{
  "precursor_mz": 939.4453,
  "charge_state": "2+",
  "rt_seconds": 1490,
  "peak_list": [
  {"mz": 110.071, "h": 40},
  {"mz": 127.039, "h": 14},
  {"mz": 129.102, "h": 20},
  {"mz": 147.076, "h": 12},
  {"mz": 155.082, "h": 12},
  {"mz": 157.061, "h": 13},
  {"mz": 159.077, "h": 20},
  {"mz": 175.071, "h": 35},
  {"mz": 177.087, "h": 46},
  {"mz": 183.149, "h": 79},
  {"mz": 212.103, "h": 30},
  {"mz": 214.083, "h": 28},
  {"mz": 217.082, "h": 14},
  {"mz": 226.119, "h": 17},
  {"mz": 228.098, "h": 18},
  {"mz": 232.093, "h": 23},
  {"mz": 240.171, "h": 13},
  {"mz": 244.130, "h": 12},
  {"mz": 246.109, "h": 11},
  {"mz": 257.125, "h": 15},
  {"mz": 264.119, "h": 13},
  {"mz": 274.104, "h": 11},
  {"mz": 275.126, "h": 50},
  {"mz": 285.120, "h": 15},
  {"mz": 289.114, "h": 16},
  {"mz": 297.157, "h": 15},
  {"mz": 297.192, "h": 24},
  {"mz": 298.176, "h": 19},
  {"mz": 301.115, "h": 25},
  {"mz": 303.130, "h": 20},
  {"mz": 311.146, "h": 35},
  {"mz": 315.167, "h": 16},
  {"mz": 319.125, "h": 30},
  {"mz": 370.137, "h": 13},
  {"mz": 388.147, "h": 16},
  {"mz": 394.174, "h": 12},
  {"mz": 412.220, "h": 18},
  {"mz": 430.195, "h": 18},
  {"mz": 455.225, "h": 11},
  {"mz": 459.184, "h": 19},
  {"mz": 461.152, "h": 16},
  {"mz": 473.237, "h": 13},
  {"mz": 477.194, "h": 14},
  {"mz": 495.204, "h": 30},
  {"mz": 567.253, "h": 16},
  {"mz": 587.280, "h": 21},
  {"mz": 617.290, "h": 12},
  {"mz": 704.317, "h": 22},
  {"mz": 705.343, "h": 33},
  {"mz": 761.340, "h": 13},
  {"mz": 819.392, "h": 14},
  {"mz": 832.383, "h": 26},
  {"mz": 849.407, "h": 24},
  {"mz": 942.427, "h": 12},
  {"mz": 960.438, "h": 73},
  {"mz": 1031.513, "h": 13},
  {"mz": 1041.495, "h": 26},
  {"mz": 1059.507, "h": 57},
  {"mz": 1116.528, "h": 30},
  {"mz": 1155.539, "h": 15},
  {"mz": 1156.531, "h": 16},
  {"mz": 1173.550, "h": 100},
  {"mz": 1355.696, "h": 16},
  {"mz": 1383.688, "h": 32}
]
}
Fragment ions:
ion	m/z
int SS-CO	147.08
int GP	155.08
int SS-H2O	157.06
y(2)-H2O	159.08
int SS	175.07
y(2)	177.09
int GGP	212.10
int SGS-H2O	214.08
b(2)-H2O	226.12
int SGS	232.09
b(2)	244.13
y(3)-H2O	246.11
int GAQ	257.13
y(3)	264.12
int SGSG	289.11
b(3)-H2O	297.16
int PIS	298.18
y(4)-H2O	303.13
b(3)	315.17
int SSGS	319.13
b(5)-H2O	455.23
b(5)	473.24
y(6)-H2O	477.19
y(6)	495.20
b(14) 2+	587.28
b(7)	617.29
b(8)	704.32
y(8)	705.34
b(9)	761.34
y(10)	819.39
b(10)	832.38
b(11)-H2O	942.43
b(11)	960.44
a(12)	1031.51
b(12)-H2O	1041.50
b(12)	1059.51
b(13)	1116.53
b(14)-H2O	1155.54
b(14)-NH3	1156.53
b(14)	1173.55
a(16)	1355.70
b(16)	1383.69
Best match: DKASASGSGAQVGGPISSGSSA
How sure: near certain, 99%
PTMs: none
Chemical formula: C74H124N24O33
Calculated mass: 1876.8763 Da
Precursor mass error: -0.1 ppm
Bonds covered: 14 of 21
Source protein: Prelamin-A/C (LMNA, P02545)
Organism: Homo sapiens
Residues whose order the peaks leave open: D1-K2, S4-A5, S6-G7, P15-I16, S17-G19, S21-A22

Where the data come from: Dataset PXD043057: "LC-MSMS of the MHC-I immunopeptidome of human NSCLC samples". Organism(s): Homo sapiens. The sample: material: lung tumor tissue; clinical group: non-small cell lung carcinoma; extract: MHC class I immunoprecipitation (W6/32), eluted peptides. The workflow contained no protease digestion step. These spectra were measured on orbitrap.